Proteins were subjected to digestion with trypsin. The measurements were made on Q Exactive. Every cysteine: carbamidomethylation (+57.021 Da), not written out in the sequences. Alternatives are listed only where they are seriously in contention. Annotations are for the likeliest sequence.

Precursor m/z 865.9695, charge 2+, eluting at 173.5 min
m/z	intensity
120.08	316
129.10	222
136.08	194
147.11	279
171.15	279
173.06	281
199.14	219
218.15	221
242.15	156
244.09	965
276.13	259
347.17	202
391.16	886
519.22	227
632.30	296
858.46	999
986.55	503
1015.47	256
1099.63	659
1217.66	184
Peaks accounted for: y8 = 858.46, b2 = 244.09, b3 = 391.16, y10 = 1099.63, y9 = 986.55, Imm-F = 120.08, b5 = 632.30, b1 = 173.06, y1 = 147.11, int. FQ = 276.13, b4 = 519.22, y1-H2O = 129.10, y2 = 218.15, int. AFQ = 347.17
Rank 1: (carb)-EAFQIIKPDLDSLAK
Confidence: 90%
Monoisotopic mass: 1729.9251 Da
Explained intensity: 83%
Bonds covered: 9 of 14
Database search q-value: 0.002
Precursor neutral mass: 1729.924 Da